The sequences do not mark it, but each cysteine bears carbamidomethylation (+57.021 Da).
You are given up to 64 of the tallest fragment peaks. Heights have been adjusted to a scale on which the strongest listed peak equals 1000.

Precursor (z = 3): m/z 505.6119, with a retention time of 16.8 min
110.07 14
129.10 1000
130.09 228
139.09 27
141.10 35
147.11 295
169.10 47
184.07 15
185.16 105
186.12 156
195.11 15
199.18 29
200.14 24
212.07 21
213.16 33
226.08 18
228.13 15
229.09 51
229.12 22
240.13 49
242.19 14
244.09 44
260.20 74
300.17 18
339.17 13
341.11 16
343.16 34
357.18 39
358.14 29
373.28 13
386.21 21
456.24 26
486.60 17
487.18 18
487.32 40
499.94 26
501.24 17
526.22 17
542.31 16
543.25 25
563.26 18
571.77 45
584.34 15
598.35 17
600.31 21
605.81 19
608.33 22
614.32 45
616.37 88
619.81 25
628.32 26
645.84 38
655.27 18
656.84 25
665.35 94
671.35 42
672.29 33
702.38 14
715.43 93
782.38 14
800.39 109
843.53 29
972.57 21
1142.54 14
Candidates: {"GKNNEEKVENLIK": 0.99}
Modifications: none
Chemical formula: C64H111N19O23
Share of listed intensity explained: 84%
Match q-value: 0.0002
Source protein: Aldehyde-alcohol dehydrogenase (Cthe_0423, A3DCI2)
Residues: 793-805
Protein's organism: Acetivibrio thermocellus
Measured neutral mass: 1513.814 Da
Matched peaks:
110.07 14 "?"
129.10 1000 "y1-H2O"
130.09 228 "y1-NH3"
139.09 27 "?"
141.10 35 "?"
147.11 295 "y1"
169.10 47 "b2-NH3"
184.07 15 "?"
185.16 105 "?"
186.12 156 "b2"
195.11 15 "?"
199.18 29 "?"
200.14 24 "int. NL-CO"
212.07 21 "?"
213.16 33 "?"
226.08 18 "int. NE-H2O"
228.13 15 "int. NL"
229.09 51 "int. NN"
229.12 22 "int. VE"
240.13 49 "?"
242.19 14 "y2-H2O"
244.09 44 "int. NE"
260.20 74 "y2"
300.17 18 "b3"
339.17 13 "int. ENL-H2O"
341.11 16 "?"
343.16 34 "int. VEN"
357.18 39 "int. ENL"
358.14 29 "int. NNE"
373.28 13 "y3"
386.21 21 "?"
456.24 26 "int. VENL"
486.60 17 "y12³⁺"
487.18 18 "int. NNEE"
487.32 40 "y4"
499.94 26 "parent-NH3³⁺"
501.24 17 "?"
526.22 17 "b5-NH3"
542.31 16 "y9-H2O²⁺"
543.25 25 "b5"
563.26 18 "b10-NH3²⁺"
571.77 45 "b10²⁺"
584.34 15 "?"
598.35 17 "y5-H2O"
600.31 21 "?"
605.81 19 "?"
608.33 22 "y10²⁺"
614.32 45 "?"
616.37 88 "y5"
619.81 25 "b11-NH3²⁺"
628.32 26 "b11²⁺"
645.84 38 "?"
655.27 18 "b6-NH3"
656.84 25 "y11-NH3²⁺"
665.35 94 "y11²⁺"
671.35 42 "?"
672.29 33 "b6"
702.38 14 "?"
715.43 93 "y6"
782.38 14 "b7-H2O"
800.39 109 "b7"
843.53 29 "y7"
972.57 21 "y8"
1142.54 14 "b10"

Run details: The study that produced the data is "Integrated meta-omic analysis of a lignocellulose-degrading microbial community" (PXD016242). For digestion, trypsin was used. Setup: Q Exactive, HCD.